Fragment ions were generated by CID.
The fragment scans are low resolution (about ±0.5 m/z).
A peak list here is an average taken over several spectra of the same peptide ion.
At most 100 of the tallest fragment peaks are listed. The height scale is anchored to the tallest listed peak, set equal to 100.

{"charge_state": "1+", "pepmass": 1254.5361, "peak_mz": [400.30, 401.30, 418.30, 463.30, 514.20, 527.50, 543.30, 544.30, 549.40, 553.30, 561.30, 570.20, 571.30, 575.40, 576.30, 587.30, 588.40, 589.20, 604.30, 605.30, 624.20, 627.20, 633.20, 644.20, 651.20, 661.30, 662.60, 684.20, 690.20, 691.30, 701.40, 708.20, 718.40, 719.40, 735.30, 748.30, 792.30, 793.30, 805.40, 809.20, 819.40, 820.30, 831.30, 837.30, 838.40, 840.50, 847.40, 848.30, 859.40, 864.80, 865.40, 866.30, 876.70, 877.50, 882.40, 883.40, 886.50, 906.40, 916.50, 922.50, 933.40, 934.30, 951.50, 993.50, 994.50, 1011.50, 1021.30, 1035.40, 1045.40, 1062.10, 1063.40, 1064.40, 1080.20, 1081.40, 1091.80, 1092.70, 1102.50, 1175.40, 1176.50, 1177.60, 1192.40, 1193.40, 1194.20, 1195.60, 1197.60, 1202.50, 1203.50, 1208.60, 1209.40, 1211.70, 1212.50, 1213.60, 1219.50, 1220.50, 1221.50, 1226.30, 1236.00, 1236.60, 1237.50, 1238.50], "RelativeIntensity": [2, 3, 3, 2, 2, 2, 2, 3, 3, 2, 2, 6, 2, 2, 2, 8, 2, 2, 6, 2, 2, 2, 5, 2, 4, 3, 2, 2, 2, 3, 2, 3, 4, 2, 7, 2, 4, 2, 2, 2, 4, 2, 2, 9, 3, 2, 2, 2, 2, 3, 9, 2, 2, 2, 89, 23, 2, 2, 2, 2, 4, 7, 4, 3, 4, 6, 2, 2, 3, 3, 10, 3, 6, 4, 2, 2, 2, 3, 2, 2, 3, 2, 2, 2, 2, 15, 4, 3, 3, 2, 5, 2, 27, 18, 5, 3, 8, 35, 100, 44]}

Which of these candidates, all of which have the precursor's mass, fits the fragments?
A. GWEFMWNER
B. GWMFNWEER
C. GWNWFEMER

GWEFMWNER, option A. Compare the matched b and y ions: 10 for A, 4 for B and 7 for C.

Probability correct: 99%
Assigned peaks:
  837.30 b6
  838.40 b6 13C
  865.40 y6-NH3
  866.30 y6-NH3 13C
  882.40 y6
  883.40 y6 13C
  1063.40 b8-NH3
  1064.40 b8-NH3 13C
  1236.60 p-H2O
  1237.50 p-NH3